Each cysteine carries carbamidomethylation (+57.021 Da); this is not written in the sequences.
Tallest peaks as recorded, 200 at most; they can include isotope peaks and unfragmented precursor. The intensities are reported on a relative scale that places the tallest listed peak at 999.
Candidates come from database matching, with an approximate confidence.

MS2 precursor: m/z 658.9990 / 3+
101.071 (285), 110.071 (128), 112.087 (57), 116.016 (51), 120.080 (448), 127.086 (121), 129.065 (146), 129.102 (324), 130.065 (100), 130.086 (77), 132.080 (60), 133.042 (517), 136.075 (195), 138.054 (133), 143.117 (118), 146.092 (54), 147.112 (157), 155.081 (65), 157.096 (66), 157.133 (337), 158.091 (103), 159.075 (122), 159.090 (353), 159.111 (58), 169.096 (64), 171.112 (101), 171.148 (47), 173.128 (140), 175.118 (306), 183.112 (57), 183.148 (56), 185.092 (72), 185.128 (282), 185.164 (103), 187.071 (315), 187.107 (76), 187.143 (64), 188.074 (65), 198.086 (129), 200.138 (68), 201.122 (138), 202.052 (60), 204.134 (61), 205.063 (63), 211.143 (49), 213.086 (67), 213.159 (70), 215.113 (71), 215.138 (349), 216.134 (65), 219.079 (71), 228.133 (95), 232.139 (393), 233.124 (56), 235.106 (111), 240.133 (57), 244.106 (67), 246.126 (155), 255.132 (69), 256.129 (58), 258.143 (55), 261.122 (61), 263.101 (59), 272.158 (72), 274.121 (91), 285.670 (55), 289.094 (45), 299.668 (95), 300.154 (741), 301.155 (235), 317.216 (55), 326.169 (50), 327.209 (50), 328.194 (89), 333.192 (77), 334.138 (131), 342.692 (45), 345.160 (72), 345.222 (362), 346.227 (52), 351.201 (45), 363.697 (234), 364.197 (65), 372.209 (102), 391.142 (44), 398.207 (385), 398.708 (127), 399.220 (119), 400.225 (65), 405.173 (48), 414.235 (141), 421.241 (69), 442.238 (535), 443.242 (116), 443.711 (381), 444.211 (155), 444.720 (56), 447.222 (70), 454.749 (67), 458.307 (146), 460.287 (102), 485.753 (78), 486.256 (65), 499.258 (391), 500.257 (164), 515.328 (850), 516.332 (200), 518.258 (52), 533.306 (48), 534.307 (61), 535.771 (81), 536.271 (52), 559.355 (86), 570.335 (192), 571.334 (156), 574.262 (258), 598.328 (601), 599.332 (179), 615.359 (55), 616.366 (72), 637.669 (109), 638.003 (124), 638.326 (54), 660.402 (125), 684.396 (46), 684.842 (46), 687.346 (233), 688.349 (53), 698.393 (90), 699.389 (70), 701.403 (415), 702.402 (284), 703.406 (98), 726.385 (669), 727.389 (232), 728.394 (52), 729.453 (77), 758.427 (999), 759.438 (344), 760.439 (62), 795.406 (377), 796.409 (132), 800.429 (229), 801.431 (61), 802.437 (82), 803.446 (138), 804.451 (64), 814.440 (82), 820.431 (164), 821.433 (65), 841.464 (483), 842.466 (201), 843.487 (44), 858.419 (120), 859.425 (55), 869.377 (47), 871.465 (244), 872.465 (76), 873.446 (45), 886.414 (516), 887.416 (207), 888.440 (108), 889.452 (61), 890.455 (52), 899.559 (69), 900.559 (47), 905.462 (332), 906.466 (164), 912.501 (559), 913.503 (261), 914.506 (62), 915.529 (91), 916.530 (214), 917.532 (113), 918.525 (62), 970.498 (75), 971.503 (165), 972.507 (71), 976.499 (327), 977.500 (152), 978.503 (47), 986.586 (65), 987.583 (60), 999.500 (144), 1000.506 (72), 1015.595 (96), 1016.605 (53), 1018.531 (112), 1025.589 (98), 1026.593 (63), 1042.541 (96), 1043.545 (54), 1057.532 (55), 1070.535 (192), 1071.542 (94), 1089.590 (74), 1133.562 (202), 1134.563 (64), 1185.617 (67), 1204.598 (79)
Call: RLGN[+0.9840]GVQCLAM[+15.9949]GWGLLGR - 90%
Formula: C84H139N27O24S2; Calculated mass: 1973.9928 Da; Matched intensity: 57%; Cleavages seen: 15 of 17; Protein's organism: Homo sapiens; Measured neutral mass: 1973.975 Da; Order not shown by the fragments: R1-G3
Peaks accounted for:
175.118 → y1 +R
232.139 → y2 +G
345.222 → y3 +L
458.307 → y4 +L
515.328 → y5 +G
701.403 → y6 +W
758.427 → y7 +G
905.462 → y8 +M[+15.9949]
976.499 → y9 +A
1089.590 → y10 +L
327.209 → b3 +RLG
442.238 → b4 +N[+0.9840]
499.258 → b5 +G
598.328 → b6 +V
299.668 → b6++
726.385 → b7 +Q
363.697 → b7++
886.414 → b8 +C
443.711 → b8++
999.500 → b9 +L
1070.535 → b10 +A
535.771 → b10++
158.091 → y1-NH3
215.113 → y2-NH3
328.194 → y3-NH3
342.692 → y6-NH3++
841.464 → y8-CH4SO
888.440 → y8-NH3
912.501 → y9-CH4SO
1025.589 → y10-CH4SO
1185.617 → y11-CH4SO
127.086 → b2-NH3++
570.335 → a6
698.393 → a7
858.419 → a8
971.503 → a9
1042.541 → a10
637.669 → precursor-CH4SO+++
129.102 → int. GV-CO
143.117 → int. LG-CO
157.096 → int. GV
157.133 → int. LA-CO
171.112 → int. LG
185.128 → int. LA
200.138 → int. VQ-CO
205.063 → int. M[+15.9949]G
219.079 → int. AM[+15.9949]
228.133 → int. VQ
244.106 → int. GW
246.126 → int. CL-CO
274.121 → int. CL
289.094 → int. QC
345.160 → int. CLA
391.142 → int. M[+15.9949]GW
101.071 → immonium Q
112.087 → immonium R-NH3
133.042 → immonium C(cam)
159.090 → immonium W
346.227 → y3 isotope
364.197 → b7++ isotope
443.242 → b4 isotope
444.211 → b8++ isotope
500.257 → b5 isotope
516.332 → y5 isotope
536.271 → b10++ isotope
599.332 → b6 isotope
638.003 → precursor-CH4SO+++ isotope
702.402 → y6 isotope
703.406 → y6 2nd isotope
727.389 → b7 isotope
728.394 → b7 2nd isotope
842.466 → y8-CH4SO isotope
859.425 → a8 isotope
887.416 → b8 isotope
906.466 → y8 isotope
913.503 → y9-CH4SO isotope
914.506 → y9-CH4SO 2nd isotope
972.507 → a9 isotope
977.500 → y9 isotope
978.503 → y9 2nd isotope
1000.506 → b9 isotope
1026.593 → y10-CH4SO isotope
1043.545 → a10 isotope
1071.542 → b10 isotope

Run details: Species listed for the study: Mycobacterium tuberculosis and Homo sapiens. Proteins were cut into peptides with trypsin. The fragmentation method was HCD, and the measurements were made on Q Exactive.